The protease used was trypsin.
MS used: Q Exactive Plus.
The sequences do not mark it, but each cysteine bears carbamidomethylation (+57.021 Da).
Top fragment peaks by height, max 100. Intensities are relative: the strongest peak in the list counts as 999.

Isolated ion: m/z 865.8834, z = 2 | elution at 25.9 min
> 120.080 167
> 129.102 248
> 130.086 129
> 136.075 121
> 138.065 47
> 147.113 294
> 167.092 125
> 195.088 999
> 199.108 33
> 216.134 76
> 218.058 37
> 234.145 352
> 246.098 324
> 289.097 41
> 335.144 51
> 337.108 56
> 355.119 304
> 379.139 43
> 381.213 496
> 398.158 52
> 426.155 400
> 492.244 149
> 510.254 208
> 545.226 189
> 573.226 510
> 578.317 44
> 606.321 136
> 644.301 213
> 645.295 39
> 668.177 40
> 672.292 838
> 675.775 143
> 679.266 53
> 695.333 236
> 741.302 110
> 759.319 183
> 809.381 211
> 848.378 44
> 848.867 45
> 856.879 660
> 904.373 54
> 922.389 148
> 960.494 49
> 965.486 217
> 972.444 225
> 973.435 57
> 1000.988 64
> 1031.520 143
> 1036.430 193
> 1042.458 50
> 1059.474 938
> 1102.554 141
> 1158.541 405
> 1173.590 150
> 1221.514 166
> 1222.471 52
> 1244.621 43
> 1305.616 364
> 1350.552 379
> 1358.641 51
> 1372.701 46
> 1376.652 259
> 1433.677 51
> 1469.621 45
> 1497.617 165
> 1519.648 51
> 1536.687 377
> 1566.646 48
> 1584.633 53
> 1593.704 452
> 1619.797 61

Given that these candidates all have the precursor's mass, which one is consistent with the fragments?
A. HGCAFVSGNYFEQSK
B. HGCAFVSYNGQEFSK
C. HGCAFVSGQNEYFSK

It's B: HGCAFVSYNGQEFSK. The number of matched b and y ions is 17 for A, 26 for B and 20 for C.

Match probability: 99%
Marked peaks: 147.113 -> y1; 234.145 -> y2; 381.213 -> y3; 510.254 -> y4; 695.333 -> y6; 809.381 -> y7; 972.444 -> y8; 1059.474 -> y9; 1158.541 -> y10; 1305.616 -> y11; 1376.652 -> y12; 1536.687 -> y13; 1593.704 -> y14; 195.088 -> b2; 355.119 -> b3; 426.155 -> b4; 573.226 -> b5; 672.292 -> b6; 759.319 -> b7; 922.389 -> b8; 1036.430 -> b9; 1221.514 -> b11; 1350.552 -> b12; 675.775 -> b12 2+; 1497.617 -> b13; 1584.633 -> b14; 129.102 -> y1-H2O; 130.086 -> y1-NH3; 216.134 -> y2-H2O; 492.244 -> y4-H2O; 1042.458 -> y9-NH3; 644.301 -> y11-H2O 2+; 1358.641 -> y12-H2O; 1519.648 -> y13-NH3; 337.108 -> b3-H2O; 741.302 -> b7-H2O; 904.373 -> b8-H2O; 1566.646 -> b14-H2O; 167.092 -> a2; 398.158 -> a4; 545.226 -> a5; 1469.621 -> a13; 856.879 -> p-H2O 2+; 218.058 -> internal-GC; 289.097 -> internal-GCA; 120.080 -> immonium F; 136.075 -> immonium Y